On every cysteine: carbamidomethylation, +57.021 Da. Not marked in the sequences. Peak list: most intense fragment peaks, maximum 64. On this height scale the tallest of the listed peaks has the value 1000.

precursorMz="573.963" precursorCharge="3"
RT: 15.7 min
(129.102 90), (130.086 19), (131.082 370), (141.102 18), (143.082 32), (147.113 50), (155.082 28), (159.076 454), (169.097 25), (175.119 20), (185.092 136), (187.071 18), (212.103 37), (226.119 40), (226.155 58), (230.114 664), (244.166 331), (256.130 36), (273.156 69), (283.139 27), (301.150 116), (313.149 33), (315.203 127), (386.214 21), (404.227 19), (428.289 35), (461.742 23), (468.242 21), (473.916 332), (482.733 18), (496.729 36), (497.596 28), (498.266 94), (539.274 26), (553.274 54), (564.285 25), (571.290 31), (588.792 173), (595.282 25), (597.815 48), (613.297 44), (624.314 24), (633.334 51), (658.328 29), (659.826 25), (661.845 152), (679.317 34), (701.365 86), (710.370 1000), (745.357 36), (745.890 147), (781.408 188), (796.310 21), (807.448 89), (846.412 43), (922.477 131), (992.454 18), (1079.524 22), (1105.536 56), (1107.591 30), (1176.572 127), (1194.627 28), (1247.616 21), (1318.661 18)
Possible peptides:
#1 SAAAPGASGKDNQHLAPK	very high
Mods: none | Formula: C72H118N24O25 | Monoisotopic mass: 1718.8700 Da | Order not shown by the fragments: S1-A2, G9-K10, N12-H14
Peak assignments:
- 129.102: y1-H2O
- 130.086: y1-NH3
- 131.082: a2
- 141.102: internal AP-CO
- 143.082: internal AA
- 147.113: y1
- 155.082: internal PG
- 159.076: b2
- 169.097: internal AP
- 212.103: b3-H2O
- 226.119: internal APG
- 226.155: y2-H2O
- 230.114: b3
- 244.166: y2
- 273.156: a4
- 283.139: b4-H2O
- 301.150: b4
- 313.149: internal PGAS
- 315.203: y3
- 404.227: y7(2+)
- 428.289: y4
- 461.742: y8(2+)
- 497.596: y15(3+)
- 498.266: internal PGASGK
- 595.282: b8-H2O
- 597.815: y11(2+)
- 613.297: b8
- 633.334: y12(2+)
- 661.845: y13(2+)
- 701.365: y14-H2O(2+)
- 710.370: y14(2+)
- 745.890: y15(2+)
- 781.408: y16(2+)
- 807.448: y7
- 922.477: y8
- 1107.591: y10
- 1194.627: y11

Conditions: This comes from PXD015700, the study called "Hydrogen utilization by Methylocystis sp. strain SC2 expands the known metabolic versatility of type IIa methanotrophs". The biological source of the sample is Methylocystis hydrogenophila. Conditions of this sample: strain: SC2; material: cells. Digestion enzyme: trypsin. MS instrument: Q Exactive.